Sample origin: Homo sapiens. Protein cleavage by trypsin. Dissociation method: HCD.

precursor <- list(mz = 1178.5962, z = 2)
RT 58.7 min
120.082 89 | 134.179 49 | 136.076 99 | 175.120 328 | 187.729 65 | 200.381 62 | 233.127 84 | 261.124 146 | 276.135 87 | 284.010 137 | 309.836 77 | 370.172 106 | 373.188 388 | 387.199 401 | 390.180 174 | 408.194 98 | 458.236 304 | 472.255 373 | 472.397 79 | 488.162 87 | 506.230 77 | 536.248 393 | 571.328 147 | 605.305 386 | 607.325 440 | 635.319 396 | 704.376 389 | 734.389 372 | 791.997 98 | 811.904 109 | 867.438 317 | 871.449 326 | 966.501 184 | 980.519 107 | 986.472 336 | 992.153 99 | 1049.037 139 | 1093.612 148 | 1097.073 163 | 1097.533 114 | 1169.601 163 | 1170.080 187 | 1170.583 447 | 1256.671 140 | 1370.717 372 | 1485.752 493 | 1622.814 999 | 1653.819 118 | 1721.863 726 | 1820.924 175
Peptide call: YPFQVVHDNYLLYVFAPDR (high, 99%)
Chemical formula: C114H158N26O29; Calculated monoisotopic mass: 2355.1688 Da; Precursor mass error: +3.8 ppm; Bond coverage: 17 of 18; Order not shown by the fragments: P17-D18
Fragment matches:
120.082 89 "imm F" | 134.179 49 "unknown" | 136.076 99 "imm Y" | 175.120 328 "y1" | 187.729 65 "unknown" | 200.381 62 "unknown" | 233.127 84 "a2" | 261.124 146 "b2" | 276.135 87 "internal FQ" | 284.010 137 "unknown" | 309.836 77 "unknown" | 370.172 106 "y3-NH3" | 373.188 388 "internal PFQ" | 387.199 401 "y3" | 390.180 174 "b3-H2O" | 408.194 98 "b3" | 458.236 304 "y4" | 472.255 373 "internal PFQV" | 472.397 79 "unknown" | 488.162 87 "unknown" | 506.230 77 "unknown" | 536.248 393 "b4" | 571.328 147 "internal PFQVV" | 605.305 386 "y5" | 607.325 440 "a5" | 635.319 396 "b5" | 704.376 389 "y6" | 734.389 372 "b6" | 791.997 98 "unknown" | 811.904 109 "y13++" | 867.438 317 "y7" | 871.449 326 "b7" | 966.501 184 "unknown" | 980.519 107 "y8" | 986.472 336 "b8" | 992.153 99 "unknown" | 1049.037 139 "unknown" | 1093.612 148 "y9" | 1097.073 163 "y18++" | 1097.533 114 "unknown" | 1169.601 163 "p-H2O++" | 1170.080 187 "p-NH3++" | 1170.583 447 "p-NH3++ 13C" | 1256.671 140 "y10" | 1370.717 372 "y11" | 1485.752 493 "y12" | 1622.814 999 "y13" | 1653.819 118 "unknown" | 1721.863 726 "y14" | 1820.924 175 "y15"